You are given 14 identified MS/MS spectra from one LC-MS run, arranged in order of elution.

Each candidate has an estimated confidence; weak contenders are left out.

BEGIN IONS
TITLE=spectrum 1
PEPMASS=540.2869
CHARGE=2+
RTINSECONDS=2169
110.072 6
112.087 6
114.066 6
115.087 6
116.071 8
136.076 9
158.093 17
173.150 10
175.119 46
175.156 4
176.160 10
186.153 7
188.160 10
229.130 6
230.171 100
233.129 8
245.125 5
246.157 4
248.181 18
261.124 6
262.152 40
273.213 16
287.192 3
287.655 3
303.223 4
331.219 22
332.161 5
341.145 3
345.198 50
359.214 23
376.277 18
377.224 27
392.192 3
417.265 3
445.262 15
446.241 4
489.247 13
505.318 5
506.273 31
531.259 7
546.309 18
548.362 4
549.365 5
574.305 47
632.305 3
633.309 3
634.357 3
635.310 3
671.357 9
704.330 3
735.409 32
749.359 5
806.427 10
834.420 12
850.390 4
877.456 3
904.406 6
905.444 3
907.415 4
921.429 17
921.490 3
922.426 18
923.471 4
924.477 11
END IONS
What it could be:
1. [TMT6plex]-TNEPYAR, very strong
Bond coverage: 6 of 6
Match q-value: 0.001
Measured neutral mass: 1078.559 Da
Specificity: one end was not made by the enzyme
Ion assignments:
  175.119 y1
  246.157 y2
  506.273 y4
  635.310 y5
  749.359 y6
  331.219 b1
  445.262 b2
  574.305 b3
  671.357 b4
  834.420 b5
  158.093 y1-NH3
  229.130 y2-NH3
  392.192 y3-NH3
  489.247 y4-NH3
  245.125 y4-NH3++
  303.223 a1
  417.265 a2
  546.309 a3
  806.427 a5
  332.161 PYA internal
  341.145 NEP internal
  112.087 R-NH3 immonium
  136.076 Y immonium
  230.171 intact tag

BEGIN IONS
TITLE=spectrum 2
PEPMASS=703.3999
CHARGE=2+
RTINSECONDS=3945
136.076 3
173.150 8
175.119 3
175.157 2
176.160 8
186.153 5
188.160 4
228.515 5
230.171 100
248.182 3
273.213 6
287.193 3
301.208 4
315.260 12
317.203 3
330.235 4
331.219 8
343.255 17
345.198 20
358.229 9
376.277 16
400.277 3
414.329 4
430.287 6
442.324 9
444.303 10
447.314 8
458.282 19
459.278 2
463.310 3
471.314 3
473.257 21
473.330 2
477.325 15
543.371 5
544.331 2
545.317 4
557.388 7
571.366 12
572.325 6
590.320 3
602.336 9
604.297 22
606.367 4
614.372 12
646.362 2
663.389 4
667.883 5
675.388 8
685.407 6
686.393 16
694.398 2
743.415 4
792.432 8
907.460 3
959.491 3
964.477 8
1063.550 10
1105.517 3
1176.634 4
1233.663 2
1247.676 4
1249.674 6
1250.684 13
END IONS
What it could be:
1. [TMT6plex]-LVGDESEK[TMT6plex]A, very strong
Bond coverage: 6 of 8
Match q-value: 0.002
Measured neutral mass: 1404.785 Da
Specificity: one end was not made by the enzyme
Ion assignments:
  447.314 y2
  663.389 y4
  792.432 y5
  907.460 y6
  964.477 y7
  1063.550 y8
  343.255 b1
  442.324 b2
  614.372 b4
  743.415 b5
  959.491 b7
  430.287 y2-NH3
  646.362 y4-NH3
  315.260 a1
  414.329 a2
  694.398 precursor-H2O++
  230.171 intact tag

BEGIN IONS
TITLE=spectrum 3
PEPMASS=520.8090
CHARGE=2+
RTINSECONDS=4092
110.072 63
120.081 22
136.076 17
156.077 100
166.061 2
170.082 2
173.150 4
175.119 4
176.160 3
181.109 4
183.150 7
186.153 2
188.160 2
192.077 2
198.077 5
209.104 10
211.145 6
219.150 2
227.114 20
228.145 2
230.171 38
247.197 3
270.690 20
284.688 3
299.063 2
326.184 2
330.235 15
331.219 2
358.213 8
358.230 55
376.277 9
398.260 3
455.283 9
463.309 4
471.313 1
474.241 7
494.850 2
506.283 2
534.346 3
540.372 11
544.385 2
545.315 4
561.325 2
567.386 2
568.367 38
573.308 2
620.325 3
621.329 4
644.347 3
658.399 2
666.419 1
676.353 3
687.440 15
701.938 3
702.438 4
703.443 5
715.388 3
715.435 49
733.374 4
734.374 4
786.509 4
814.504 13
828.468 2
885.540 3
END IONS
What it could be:
1. [TMT6plex]-QPIFVAH, very strong
Bond coverage: 6 of 6
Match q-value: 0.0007
Measured neutral mass: 1039.603 Da
Specificity: one end was not made by the enzyme
Ion assignments:
  156.077 y1
  227.114 y2
  326.184 y3
  358.230 b1
  455.283 b2
  568.367 b3
  715.435 b4
  814.504 b5
  885.540 b6
  209.104 y2-H2O
  330.235 a1
  540.372 a3
  687.440 a4
  786.509 a5
  183.150 PI-CO internal
  211.145 PI internal
  358.213 PIF internal
  110.072 H immonium
  120.081 F immonium
  230.171 intact tag

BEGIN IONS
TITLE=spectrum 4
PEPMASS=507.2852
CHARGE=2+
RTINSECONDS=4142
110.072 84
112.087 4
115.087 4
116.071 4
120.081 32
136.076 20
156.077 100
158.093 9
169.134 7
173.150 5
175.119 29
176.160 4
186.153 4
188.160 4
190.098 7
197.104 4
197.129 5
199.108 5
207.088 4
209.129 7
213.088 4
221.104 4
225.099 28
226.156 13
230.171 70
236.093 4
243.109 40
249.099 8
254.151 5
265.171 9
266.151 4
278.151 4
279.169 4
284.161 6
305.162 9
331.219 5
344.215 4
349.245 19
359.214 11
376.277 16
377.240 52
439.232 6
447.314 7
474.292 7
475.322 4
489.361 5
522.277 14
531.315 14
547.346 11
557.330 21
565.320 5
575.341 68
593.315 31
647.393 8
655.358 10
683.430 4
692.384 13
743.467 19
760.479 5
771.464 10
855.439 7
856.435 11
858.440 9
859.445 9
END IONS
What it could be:
1. [TMT6plex]-FPTPVSH, strong
Bond coverage: 5 of 6
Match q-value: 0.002
Measured neutral mass: 1012.556 Da
Specificity: one end was not made by the enzyme
Ion assignments:
  156.077 y1
  243.109 y2
  439.232 y4
  377.240 b1
  474.292 b2
  575.341 b3
  771.464 b5
  225.099 y2-H2O
  557.330 b3-H2O
  349.245 a1
  547.346 a3
  743.467 a5
  169.134 PV-CO internal
  197.129 PV internal
  199.108 PT internal
  266.151 PVS-H2O internal
  284.161 PVS internal
  110.072 H immonium
  120.081 F immonium
  230.171 intact tag

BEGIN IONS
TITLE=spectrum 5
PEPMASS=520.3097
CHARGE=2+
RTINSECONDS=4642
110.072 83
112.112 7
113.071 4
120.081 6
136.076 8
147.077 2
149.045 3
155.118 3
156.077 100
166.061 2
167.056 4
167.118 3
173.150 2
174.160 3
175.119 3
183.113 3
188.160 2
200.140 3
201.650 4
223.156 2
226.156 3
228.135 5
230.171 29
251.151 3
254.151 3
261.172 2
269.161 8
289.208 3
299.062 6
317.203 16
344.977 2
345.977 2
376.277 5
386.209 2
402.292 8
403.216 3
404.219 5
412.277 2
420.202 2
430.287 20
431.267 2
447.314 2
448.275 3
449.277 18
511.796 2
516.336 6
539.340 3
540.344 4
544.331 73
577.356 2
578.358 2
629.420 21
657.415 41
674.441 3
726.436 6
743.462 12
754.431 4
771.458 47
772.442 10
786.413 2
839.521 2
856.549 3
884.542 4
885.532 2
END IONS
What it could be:
1. [TMT6plex]-SINLNLH, very strong
Bond coverage: 6 of 6
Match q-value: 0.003
Measured neutral mass: 1038.605 Da
Specificity: one end was not made by the enzyme
Ion assignments:
  156.077 y1
  269.161 y2
  317.203 b1
  430.287 b2
  544.331 b3
  657.415 b4
  771.458 b5
  884.542 b6
  251.151 y2-H2O
  412.277 b2-H2O
  754.431 b5-NH3
  289.208 a1
  402.292 a2
  516.336 a3
  629.420 a4
  743.462 a5
  856.549 a6
  511.796 precursor-NH3++
  200.140 IN-CO internal
  228.135 IN internal
  110.072 H immonium
  230.171 intact tag

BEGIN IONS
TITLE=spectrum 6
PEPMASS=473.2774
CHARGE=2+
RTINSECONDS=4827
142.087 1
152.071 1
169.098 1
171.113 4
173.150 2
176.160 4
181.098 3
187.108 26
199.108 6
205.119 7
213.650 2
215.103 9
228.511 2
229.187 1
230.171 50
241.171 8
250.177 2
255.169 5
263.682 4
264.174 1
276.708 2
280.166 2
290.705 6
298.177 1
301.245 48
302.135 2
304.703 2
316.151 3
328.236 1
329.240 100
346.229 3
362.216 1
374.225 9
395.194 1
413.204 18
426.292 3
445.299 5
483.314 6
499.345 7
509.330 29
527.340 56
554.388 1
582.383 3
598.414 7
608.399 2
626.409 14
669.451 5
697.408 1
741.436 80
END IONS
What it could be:
1. [TMT6plex]-VPTVDVS, strong
Bond coverage: 5 of 6
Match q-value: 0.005
Measured neutral mass: 944.540 Da
Specificity: one end was not made by the enzyme
Ion assignments:
  205.119 y2
  329.240 b1
  426.292 b2
  527.340 b3
  626.409 b4
  741.436 b5
  187.108 y2-H2O
  302.135 y3-H2O
  509.330 b3-H2O
  608.399 b4-H2O
  301.245 a1
  499.345 a3
  598.414 a4
  171.113 PT-CO internal
  181.098 PT-H2O internal
  199.108 PT internal
  215.103 VD internal
  280.166 PTV-H2O internal
  298.177 PTV internal
  316.151 TVD internal
  413.204 PTVD internal
  230.171 intact tag

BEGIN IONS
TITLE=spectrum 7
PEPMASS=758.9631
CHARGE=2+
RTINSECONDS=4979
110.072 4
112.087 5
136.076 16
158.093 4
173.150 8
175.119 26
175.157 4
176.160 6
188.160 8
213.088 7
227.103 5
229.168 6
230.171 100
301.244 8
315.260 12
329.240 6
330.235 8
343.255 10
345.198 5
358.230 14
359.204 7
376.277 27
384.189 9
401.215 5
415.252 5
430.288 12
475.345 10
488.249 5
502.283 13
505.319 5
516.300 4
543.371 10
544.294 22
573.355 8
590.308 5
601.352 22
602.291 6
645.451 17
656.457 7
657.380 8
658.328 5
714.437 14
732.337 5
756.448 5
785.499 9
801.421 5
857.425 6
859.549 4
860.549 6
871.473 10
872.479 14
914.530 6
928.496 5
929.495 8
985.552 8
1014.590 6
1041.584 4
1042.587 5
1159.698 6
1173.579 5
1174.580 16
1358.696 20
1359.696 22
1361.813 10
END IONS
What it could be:
1. [TMT6plex]-QGEIVDGIVK[TMT6plex] selected as M+1, very strong
Bond coverage: 9 of 9
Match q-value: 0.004
Measured neutral mass: 1515.912 Da (M+1 peak)
Ion assignments:
  376.277 y1
  475.345 y2
  645.451 y4
  859.549 y6
  358.230 b1
  415.252 b2
  544.294 b3
  657.380 b4
  756.448 b5
  871.473 b6
  928.496 b7
  1041.584 b8
  330.235 a1
  516.300 a3
  230.171 intact tag
  860.549 y6 isotope
  872.479 b6 isotope
  929.495 b7 isotope
  1042.587 b8 isotope

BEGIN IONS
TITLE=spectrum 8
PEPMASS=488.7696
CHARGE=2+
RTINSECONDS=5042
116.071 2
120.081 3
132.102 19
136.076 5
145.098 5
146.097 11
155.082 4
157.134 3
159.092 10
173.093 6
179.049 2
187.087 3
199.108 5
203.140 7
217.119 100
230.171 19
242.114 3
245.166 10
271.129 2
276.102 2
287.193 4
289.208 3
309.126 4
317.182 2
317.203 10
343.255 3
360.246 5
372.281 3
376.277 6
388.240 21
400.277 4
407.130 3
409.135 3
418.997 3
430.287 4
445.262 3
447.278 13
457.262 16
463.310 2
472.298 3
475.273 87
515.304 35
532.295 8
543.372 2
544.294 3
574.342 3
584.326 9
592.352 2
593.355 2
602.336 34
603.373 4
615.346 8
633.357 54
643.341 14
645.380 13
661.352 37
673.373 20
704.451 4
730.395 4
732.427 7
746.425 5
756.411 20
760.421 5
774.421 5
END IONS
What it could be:
1. [TMT6plex]-SASWVPT, strong
Bond coverage: 5 of 6
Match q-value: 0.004
Measured neutral mass: 975.525 Da
Specificity: one end was not made by the enzyme
Ion assignments:
  217.119 y2
  317.203 b1
  388.240 b2
  475.273 b3
  661.352 b4
  760.421 b5
  199.108 y2-H2O
  457.262 b3-H2O
  643.341 b4-H2O
  289.208 a1
  360.246 a2
  447.278 a3
  633.357 a4
  732.427 a5
  159.092 W immonium
  230.171 intact tag

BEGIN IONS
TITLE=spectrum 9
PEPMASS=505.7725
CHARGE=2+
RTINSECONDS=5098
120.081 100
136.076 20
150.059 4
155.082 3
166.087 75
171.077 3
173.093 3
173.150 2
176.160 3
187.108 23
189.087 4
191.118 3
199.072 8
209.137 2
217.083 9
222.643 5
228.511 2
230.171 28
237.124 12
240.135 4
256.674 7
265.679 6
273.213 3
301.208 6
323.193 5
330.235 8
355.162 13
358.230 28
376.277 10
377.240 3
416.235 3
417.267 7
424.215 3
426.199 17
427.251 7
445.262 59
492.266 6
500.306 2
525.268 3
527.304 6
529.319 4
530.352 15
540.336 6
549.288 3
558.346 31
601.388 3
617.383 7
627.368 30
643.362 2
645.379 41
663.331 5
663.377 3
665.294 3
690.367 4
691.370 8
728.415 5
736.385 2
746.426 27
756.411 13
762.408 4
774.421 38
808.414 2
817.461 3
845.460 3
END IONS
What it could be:
1. [TMT6plex]-QSISEAF, very strong
Bond coverage: 6 of 6
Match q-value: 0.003
Measured neutral mass: 1009.530 Da
Specificity: one end was not made by the enzyme
Ion assignments:
  166.087 y1
  237.124 y2
  358.230 b1
  445.262 b2
  558.346 b3
  645.379 b4
  774.421 b5
  845.460 b6
  427.251 b2-H2O
  540.336 b3-H2O
  627.368 b4-H2O
  756.411 b5-H2O
  330.235 a1
  417.267 a2
  530.352 a3
  617.383 a4
  746.426 a5
  817.461 a6
  189.087 SE-CO internal
  199.072 SE-H2O internal
  217.083 SE internal
  120.081 F immonium
  230.171 intact tag

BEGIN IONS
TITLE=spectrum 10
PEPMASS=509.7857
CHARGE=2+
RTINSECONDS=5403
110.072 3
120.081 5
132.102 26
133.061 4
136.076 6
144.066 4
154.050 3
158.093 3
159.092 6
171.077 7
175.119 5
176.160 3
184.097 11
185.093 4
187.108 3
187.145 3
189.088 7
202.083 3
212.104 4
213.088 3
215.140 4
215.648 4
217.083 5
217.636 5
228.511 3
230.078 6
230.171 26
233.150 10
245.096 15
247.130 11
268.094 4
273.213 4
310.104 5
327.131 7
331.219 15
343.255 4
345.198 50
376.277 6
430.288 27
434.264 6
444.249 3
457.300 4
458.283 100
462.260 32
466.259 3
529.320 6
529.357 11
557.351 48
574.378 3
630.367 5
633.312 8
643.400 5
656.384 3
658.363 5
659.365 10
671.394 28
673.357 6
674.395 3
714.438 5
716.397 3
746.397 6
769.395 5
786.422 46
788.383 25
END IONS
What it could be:
1. [TMT6plex]-DIVNDTL, very strong
Bond coverage: 6 of 6
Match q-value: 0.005
Measured neutral mass: 1017.557 Da
Specificity: one end was not made by the enzyme
Ion assignments:
  132.102 y1
  233.150 y2
  345.198 b1
  458.283 b2
  557.351 b3
  671.394 b4
  786.422 b5
  215.140 y2-H2O
  769.395 b5-NH3
  430.288 a2
  529.357 a3
  643.400 a4
  189.088 DT-CO internal
  202.083 ND-CO internal
  217.083 DT internal
  230.078 ND internal
  230.171 intact tag

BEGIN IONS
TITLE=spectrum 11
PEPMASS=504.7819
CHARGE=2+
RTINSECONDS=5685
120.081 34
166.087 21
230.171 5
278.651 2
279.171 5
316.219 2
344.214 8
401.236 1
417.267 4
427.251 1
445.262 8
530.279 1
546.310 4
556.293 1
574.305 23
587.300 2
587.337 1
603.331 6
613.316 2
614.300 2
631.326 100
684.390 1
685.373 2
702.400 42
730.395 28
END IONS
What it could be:
1. [TMT6plex]-NTEGVIF, very strong
Bond coverage: 6 of 6
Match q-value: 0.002
Measured neutral mass: 1007.549 Da
Specificity: one end was not made by the enzyme
Ion assignments:
  166.087 y1
  279.171 y2
  344.214 b1
  445.262 b2
  574.305 b3
  631.326 b4
  730.395 b5
  427.251 b2-H2O
  556.293 b3-H2O
  613.316 b4-H2O
  614.300 b4-NH3
  316.219 a1
  417.267 a2
  546.310 a3
  603.331 a4
  702.400 a5
  120.081 F immonium
  230.171 intact tag

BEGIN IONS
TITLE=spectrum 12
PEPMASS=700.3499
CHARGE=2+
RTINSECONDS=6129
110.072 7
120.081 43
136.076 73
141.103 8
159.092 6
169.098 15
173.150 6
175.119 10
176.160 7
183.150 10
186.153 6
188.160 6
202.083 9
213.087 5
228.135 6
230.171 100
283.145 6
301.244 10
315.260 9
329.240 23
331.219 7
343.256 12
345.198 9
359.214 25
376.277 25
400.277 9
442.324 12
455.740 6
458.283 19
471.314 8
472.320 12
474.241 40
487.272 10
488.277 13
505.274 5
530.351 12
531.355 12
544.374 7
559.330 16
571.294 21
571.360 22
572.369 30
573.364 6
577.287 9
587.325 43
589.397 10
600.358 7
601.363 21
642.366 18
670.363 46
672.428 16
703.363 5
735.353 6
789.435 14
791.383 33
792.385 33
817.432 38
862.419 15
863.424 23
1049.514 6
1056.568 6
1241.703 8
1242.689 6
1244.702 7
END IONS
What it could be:
1. [TMT6plex]-EDPVFYSNLS, strong
Bond coverage: 5 of 9
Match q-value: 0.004
Measured neutral mass: 1398.685 Da
Specificity: one end was not made by the enzyme
Ion assignments:
  359.214 b1
  474.241 b2
  571.294 b3
  670.363 b4
  817.432 b5
  1049.514 b7-H2O
  331.219 a1
  642.366 a4
  789.435 a5
  120.081 F immonium
  136.076 Y immonium
  230.171 intact tag

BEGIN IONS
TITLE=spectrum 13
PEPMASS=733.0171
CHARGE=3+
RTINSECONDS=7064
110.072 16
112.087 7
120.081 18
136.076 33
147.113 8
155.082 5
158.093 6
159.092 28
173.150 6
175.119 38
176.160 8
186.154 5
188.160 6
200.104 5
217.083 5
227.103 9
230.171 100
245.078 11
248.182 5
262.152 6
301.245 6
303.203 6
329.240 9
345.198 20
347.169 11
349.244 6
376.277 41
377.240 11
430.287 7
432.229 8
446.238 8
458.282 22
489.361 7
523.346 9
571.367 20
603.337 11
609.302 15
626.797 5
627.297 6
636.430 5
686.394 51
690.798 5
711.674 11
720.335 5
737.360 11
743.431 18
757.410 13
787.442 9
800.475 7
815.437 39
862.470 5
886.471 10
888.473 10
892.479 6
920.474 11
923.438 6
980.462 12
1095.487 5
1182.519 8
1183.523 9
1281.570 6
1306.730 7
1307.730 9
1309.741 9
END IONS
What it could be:
1. [TMT6plex]-DLIDEAQSN[Deamidated]GWQYVGDR selected as M+1, strong
Bond coverage: 15 of 16
Measured neutral mass: 2196.029 Da (M+1 peak)
Ion assignments:
  175.119 y1
  347.169 y3
  446.238 y4
  609.302 y5
  737.360 y6
  923.438 y7
  980.462 y8
  1095.487 y9
  1182.519 y10
  345.198 b1
  458.282 b2
  571.367 b3
  686.394 b4
  815.437 b5
  886.471 b6
  158.093 y1-NH3
  720.335 y6-NH3
  430.287 a2
  787.442 a5
  200.104 AQ internal
  217.083 DE-CO internal
  245.078 DE internal
  112.087 R-NH3 immonium
  136.076 Y immonium
  159.092 W immonium
  230.171 intact tag
  1183.523 y10 isotope

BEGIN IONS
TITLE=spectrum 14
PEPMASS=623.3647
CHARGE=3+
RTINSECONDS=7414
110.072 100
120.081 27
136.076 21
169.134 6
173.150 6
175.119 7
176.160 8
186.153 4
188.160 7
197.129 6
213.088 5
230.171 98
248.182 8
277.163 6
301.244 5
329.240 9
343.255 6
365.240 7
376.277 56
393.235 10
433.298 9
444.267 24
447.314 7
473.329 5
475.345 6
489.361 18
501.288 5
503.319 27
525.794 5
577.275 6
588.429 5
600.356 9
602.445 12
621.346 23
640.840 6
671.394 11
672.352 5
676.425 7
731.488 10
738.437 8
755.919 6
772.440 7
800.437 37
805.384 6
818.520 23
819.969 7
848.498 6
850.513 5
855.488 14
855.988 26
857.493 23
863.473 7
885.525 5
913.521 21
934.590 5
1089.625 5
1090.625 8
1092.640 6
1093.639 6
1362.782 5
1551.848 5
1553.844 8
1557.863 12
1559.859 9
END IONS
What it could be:
1. [TMT6plex]-VN[Deamidated]GVAELHSELIK[TMT6plex], very strong
Bond coverage: 12 of 12
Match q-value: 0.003
Measured neutral mass: 1867.072 Da
Ion assignments:
  376.277 y1
  489.361 y2
  602.445 y3
  731.488 y4
  818.520 y5
  329.240 b1
  444.267 b2
  501.288 b3
  600.356 b4
  671.394 b5
  800.437 b6
  913.521 b7
  525.794 b8++
  301.244 a1
  772.440 a6
  885.525 a7
  110.072 H immonium
  230.171 intact tag

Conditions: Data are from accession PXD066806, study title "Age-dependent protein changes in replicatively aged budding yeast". The specimen is from Saccharomyces cerevisiae. Sample conditions: strain: BY4743 (diploid); material: isolated nuclei. The digestion used trypsin. Tandem mass spectra were obtained on Q Exactive.